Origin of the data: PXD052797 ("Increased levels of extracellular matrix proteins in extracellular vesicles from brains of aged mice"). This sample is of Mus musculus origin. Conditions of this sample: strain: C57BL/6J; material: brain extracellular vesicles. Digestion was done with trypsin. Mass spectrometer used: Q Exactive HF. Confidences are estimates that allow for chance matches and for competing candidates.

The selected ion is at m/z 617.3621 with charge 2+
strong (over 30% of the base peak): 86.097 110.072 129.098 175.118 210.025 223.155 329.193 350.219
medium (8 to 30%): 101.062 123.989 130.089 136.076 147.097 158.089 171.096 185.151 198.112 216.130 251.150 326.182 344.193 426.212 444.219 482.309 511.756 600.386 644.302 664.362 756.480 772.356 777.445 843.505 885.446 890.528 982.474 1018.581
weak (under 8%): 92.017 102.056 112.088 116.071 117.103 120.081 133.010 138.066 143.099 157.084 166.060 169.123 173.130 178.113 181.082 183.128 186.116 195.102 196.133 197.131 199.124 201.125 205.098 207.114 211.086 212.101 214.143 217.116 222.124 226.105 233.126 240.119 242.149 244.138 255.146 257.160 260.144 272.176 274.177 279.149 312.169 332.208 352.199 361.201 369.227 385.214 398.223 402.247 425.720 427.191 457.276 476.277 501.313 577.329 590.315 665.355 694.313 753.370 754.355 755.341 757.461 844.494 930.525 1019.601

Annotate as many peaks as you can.
86.097 imm. L/I | 158.089 y1-NH3 | 175.118 y1 | 216.130 b2 | 257.160 y2-NH3 | 326.182 b3-H2O | 344.193 b3 | 457.276 b4 | 476.277 y4 | 577.329 y5 | 664.362 y6 | 777.445 y7 | 890.528 y8 | 1018.581 y9

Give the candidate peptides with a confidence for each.
SKQILSTTTVR, firm, 99%

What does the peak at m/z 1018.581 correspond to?
m/z 1018.581: y9, the last 9 residues (QILSTTTVR), charge 1+.

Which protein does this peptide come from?
Vesicular glutamate transporter 2 (Slc17a6, Q8BLE7), residues 375 to 385.